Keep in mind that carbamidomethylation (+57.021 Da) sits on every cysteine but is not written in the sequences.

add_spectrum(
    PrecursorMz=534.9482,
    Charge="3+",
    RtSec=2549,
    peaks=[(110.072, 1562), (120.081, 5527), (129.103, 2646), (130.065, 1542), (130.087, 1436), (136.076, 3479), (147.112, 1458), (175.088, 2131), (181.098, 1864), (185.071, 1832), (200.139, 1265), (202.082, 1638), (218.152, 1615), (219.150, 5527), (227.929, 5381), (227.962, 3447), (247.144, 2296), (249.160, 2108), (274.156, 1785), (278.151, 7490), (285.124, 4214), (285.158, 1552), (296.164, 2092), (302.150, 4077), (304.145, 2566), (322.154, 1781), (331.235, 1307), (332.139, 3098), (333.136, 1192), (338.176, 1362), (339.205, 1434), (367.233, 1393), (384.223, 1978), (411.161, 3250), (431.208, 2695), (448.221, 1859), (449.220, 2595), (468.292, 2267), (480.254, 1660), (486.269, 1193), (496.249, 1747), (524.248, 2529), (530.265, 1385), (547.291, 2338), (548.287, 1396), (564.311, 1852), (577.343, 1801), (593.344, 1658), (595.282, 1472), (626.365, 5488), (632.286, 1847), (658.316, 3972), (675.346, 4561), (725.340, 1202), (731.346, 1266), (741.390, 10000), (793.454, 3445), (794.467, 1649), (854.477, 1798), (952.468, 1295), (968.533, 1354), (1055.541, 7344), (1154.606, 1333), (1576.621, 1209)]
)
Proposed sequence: VW(+15.99)FVSNIDGTHIAK
Probability correct: 0.75
Close rivals: none of these 0.25
Fragment ions:
| m/z | ion |
|---|---|
| 110.072 | Imm-H |
| 120.081 | Imm-F |
| 129.103 | y(1)-H2O+ |
| 130.087 | y(1)-NH3+ |
| 147.112 | y(1)+ |
| 200.139 | y(2)-H2O+ |
| 218.152 | y(2)+ |
| 274.156 | a(2)+ |
| 302.150 | b(2)+ |
| 331.235 | y(3)+ |
| 411.161 | internal DGTH |
| 431.208 | b(3)-H2O+ |
| 448.221 | internal FVSN |
| 449.220 | b(3)+ |
| 468.292 | y(4)+ |
| 548.287 | b(4)+ |
| 626.365 | y(6)+ |
| 731.346 | b(6)-H2O+ |
| 741.390 | y(7)+ |
| 854.477 | y(8)+ |
| 968.533 | y(9)+ |
| 1055.541 | y(10)+ |
| 1154.606 | y(11)+ |

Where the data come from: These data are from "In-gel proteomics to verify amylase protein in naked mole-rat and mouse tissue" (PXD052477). Organisms in this study: Mus musculus and Heterocephalus glaber. The sample: extract: in-gel tryptic digest. Digestion of the proteins employed trypsin. Instrument: Orbitrap Exploris 480; fragmentation: HCD.